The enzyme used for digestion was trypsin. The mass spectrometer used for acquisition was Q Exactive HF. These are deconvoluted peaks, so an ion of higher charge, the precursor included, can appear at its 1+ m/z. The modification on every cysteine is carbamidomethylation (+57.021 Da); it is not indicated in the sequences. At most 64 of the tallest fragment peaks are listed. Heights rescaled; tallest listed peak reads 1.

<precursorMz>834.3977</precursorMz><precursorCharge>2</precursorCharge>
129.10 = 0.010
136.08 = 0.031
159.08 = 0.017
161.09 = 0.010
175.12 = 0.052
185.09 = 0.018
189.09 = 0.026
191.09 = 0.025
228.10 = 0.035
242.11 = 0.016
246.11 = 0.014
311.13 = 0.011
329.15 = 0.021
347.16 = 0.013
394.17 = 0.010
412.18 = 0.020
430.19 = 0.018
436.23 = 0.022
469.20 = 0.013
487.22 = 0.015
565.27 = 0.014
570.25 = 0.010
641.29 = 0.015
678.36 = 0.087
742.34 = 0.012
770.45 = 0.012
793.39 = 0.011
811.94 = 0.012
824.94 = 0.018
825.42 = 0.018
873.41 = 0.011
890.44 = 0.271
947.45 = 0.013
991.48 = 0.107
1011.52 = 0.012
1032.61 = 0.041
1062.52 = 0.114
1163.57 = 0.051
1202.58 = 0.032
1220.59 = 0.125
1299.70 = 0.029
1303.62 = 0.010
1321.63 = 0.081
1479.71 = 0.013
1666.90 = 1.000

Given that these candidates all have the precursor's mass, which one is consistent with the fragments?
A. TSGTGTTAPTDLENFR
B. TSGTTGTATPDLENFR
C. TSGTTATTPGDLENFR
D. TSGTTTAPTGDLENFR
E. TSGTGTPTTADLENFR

B, i.e. TSGTTGTATPDLENFR.

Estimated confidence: secure
Fragment annotation: y7 at 890.44; y11 at 1220.59; y9 at 1062.52; y8 at 991.48; y5 at 678.36; y12 at 1321.63; y1 at 175.12; y10 at 1163.57; b3-H2O at 228.10; y11-H2O at 1202.58; b2 at 189.09; y3 at 436.23; b4-H2O at 329.15; b5-H2O at 430.19; internal GT at 159.08; b6-H2O at 487.22; y4 at 565.27; b3 at 246.11; b4 at 347.16; y14 at 1479.71; y6 at 793.39; y7-NH3 at 873.41; a2 at 161.09; y12-H2O at 1303.62